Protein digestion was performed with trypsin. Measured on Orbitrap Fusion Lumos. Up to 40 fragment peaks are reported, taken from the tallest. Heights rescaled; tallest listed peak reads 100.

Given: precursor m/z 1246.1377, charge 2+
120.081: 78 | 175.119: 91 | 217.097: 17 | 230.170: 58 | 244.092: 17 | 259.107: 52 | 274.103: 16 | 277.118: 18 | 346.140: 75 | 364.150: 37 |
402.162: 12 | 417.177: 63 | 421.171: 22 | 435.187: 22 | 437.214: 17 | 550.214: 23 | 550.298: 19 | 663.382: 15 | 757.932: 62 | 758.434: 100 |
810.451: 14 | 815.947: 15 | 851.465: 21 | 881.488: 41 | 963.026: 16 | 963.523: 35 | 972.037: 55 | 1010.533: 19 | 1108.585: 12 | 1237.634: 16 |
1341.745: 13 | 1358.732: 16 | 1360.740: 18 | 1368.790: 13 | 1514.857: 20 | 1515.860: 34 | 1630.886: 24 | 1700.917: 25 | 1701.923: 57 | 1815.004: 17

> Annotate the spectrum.
175.119 (y1); 437.214 (y3); 550.298 (y4); 663.382 (y5); 810.451 (y6); 881.488 (y7); 1010.533 (y8); 1514.857 (y10); 757.932 (y10++); 1700.917 (y12); 277.118 (b2); 364.150 (b3); 435.187 (b4); 550.214 (b5); 963.026 (y14-NH3++); 259.107 (b2-H2O); 346.140 (b3-H2O); 417.177 (b4-H2O); 1237.634 (precursor-NH3++); 244.092 (int(DQ)); 274.103 (int(SAD)); 402.162 (int(SADQ)); 421.171 (int(FSAD)); 120.081 (Imm-F); 230.170 (cleaved tag); 758.434 (y10++ isotope); 963.523 (y14-NH3++ isotope); 1515.860 (y10 isotope)

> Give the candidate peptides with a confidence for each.
(+42.01)-SFSADQIADFK(+229.16)EAFLLFDR - 0.99